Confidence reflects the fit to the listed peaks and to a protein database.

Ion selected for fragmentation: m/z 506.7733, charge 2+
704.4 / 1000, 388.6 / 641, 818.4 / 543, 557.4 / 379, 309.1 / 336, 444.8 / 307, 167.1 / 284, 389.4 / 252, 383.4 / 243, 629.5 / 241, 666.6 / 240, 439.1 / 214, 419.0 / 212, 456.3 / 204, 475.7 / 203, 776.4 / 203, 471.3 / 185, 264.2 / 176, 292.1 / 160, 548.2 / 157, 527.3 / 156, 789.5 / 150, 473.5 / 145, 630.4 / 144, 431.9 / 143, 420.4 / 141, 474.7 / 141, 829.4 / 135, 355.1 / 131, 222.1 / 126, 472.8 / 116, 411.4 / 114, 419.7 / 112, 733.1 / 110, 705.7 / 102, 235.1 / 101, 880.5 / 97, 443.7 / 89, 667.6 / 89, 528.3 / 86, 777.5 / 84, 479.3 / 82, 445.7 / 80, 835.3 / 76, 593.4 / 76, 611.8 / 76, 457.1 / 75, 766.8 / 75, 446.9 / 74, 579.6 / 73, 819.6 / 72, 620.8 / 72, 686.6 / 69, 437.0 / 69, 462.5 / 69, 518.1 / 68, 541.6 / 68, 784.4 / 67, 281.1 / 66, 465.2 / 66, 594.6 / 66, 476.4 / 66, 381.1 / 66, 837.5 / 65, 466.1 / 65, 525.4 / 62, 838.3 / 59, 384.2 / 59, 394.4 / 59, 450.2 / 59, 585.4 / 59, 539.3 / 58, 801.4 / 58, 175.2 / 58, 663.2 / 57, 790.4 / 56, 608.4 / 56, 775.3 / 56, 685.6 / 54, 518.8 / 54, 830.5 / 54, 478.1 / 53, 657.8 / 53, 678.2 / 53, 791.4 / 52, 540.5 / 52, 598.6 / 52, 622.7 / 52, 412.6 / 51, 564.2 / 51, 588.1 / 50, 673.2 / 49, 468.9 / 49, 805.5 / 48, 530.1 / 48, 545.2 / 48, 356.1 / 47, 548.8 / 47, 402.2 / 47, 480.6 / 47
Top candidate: [Carbamidomethyl]-HNFTPLAR (55%) / H[Carbamidomethyl]NFTPLAR (35%)
The peaks do not settle the modification site.
Protein: 3-ketoacyl-CoA thiolase, mitochondrial (Acaa2, Q8BWT1)
Interpreted peaks for the leading candidate:
mz,ion
175.2,y1 +R
557.4,y5
704.4,y6 +F
818.4,y7 +N
309.1,b2 +[Carbamidomethyl]-HN
292.1,b2-NH3
439.1,b3-NH3
167.1,a1
281.1,a2
456.3,b3 or y4
819.6,y7 isotope

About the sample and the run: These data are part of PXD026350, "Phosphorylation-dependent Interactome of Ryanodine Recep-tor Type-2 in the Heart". The sample is from Mus musculus. Sample conditions: material: heart ventricle lysate. Protease: trypsin. Peptides were fragmented with CID and the spectra were recorded on LTQ Orbitrap Discovery. Fragments were measured at unit resolution, so match them within 0.5 m/z.